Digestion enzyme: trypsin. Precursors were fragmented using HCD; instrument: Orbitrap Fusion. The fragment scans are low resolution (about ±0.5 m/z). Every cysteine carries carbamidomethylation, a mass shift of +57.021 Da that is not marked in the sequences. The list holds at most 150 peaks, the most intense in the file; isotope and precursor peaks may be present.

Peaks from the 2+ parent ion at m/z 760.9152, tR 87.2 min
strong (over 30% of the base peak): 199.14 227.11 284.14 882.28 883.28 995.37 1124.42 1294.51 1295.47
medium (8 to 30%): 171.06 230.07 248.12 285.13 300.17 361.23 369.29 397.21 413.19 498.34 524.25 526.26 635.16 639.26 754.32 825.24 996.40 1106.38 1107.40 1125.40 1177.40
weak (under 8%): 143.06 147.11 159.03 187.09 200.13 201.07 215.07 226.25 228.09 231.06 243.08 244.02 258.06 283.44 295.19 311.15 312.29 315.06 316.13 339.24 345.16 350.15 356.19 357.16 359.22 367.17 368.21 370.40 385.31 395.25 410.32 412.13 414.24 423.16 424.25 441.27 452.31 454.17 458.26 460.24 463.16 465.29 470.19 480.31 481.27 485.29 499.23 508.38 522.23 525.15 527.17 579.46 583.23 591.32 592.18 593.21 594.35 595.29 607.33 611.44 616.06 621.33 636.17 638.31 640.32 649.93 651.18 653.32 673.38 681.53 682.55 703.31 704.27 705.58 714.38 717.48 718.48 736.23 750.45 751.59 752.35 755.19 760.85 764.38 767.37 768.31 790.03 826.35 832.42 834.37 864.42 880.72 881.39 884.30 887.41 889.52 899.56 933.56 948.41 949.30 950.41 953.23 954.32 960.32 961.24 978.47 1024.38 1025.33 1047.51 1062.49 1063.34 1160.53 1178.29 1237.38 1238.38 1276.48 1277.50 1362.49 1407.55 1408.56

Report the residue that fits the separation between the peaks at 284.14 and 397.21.
The gap amounts to 113.07; the matching residue is leucine or isoleucine (L/I) at residue mass 113.08.

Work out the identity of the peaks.
y1+ (147.11); a2+ (199.14); b2+ (227.11); y2-H2O+ (230.07); y2+ (248.12); b3+ (284.14); y3+ (361.23); a4+ (369.29); b4+ (397.21); y7++ (413.19); y9++ or a5+ (498.34); y4+ (524.25); y4+ iso1 (525.15); b5+ (526.26); b5+ iso1 (527.17); a6+ (611.44); y5+ or b6+ (639.26); y6+ (754.32); y6+ iso1 (755.19); b8+ (767.37); y7+ (825.24); y7+ iso1 (826.35); y8+ (882.28); y8+ iso1 (883.28); y9+ (995.37); y9+ iso1 (996.40); y10-H2O+ (1106.38); y10-H2O+ iso1 (1107.40); y10+ (1124.42); y10+ iso1 (1125.40); b11+ (1160.53); y12+ (1294.51); y12+ iso1 (1295.47)

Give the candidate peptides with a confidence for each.
ILGLELGADDYITK
Assignment confidence: 0.99

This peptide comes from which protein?
Stage 0 sporulation protein A homolog (HMPREF0389_01215, D6GSX8), residues 89 to 102.